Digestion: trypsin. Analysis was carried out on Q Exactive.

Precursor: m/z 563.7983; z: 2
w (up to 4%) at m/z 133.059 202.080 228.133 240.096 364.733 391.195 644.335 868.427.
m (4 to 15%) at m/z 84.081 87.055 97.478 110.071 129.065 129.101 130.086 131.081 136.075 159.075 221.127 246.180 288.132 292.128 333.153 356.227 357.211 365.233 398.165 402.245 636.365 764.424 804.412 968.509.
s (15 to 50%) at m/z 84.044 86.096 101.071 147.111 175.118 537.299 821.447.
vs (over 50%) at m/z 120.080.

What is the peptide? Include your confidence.
GTFGQVYQVK [high]

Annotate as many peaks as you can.
84.044 imm. Q-NH3, 84.081 imm. K-NH3, 101.071 imm. Q, 120.080 imm. F, 129.101 y1-H2O, 130.086 y1-NH3, 131.081 a2, 136.075 imm. Y, 147.111 y1, 159.075 b2, 228.133 internal-QV, 246.180 y2, 288.132 b3-H2O, 292.128 internal-YQ, 333.153 internal-FGQ, 356.227 y3-H2O, 357.211 y3-NH3, 391.195 internal-QVY, 537.299 y4, 636.365 y5, 764.424 y6, 804.412 y7-NH3, 821.447 y7, 968.509 y8

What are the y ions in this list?
y1, y2, y4, y5, y6, y7 and y8.

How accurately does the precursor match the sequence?
Expected m/z 563.7982; deviation +0.2 ppm.

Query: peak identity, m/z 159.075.
The peak at m/z 159.075 is b2: the first 2 residues (GT), charge 1+.